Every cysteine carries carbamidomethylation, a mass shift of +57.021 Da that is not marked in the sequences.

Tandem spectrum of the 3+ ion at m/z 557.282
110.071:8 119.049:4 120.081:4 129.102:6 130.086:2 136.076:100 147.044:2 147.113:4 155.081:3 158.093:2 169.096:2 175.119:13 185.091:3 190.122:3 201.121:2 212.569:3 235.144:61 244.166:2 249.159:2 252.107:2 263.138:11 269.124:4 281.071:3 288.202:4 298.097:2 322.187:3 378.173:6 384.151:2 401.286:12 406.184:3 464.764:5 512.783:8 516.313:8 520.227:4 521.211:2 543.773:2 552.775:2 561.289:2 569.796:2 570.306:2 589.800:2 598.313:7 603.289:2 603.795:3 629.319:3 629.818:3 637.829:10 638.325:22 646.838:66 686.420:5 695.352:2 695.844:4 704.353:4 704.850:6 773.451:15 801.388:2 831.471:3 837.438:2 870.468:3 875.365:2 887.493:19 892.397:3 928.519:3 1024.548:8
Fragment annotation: 175.12 y1, 288.20 y2, 401.29 y3, 516.31 y4, 686.42 y6, 773.45 y7, 887.49 y8, 1024.55 y9, 512.78 y9^2, 569.80 y10^2, 598.31 y11^2, 646.84 y12^2, 704.35 y13^2, 263.14 b2, 158.09 y1-NH3, 870.47 y8-NH3, 561.29 y10-NH3^2, 589.80 y11-NH3^2, 637.83 y12-H2O^2, 638.33 y12-NH3^2, 695.35 y13-H2O^2, 695.84 y13-NH3^2, 235.14 a2, 155.08 internal-PG, 252.11 internal-NH, 269.12 internal-PGN, 384.15 internal-DPGN, 406.18 internal-PGNH, 520.23 internal-PGNHN, 110.07 imm. H, 136.08 imm. Y, 704.85 y13^2+i
Match: YVDPGNHNSGIDLLR, 0.99
PTMs: none
Formula: C72H112N22O24
Monoisotopic mass: 1668.8220 Da
Intensity explained: 82%
Backbone bonds with an ion: 12 of 14
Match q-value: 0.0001
Precursor neutral mass: 1668.824 Da
Order not shown by the fragments: Y1-V2, G10-I11

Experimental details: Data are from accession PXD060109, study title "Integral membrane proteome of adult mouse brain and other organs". In terms of species, the sample is from Mus musculus. Sample conditions: genotype: wild type; material: intestine; extract: integral membrane fraction (carbonate-extracted); time: adult. Proteins were digested with trypsin.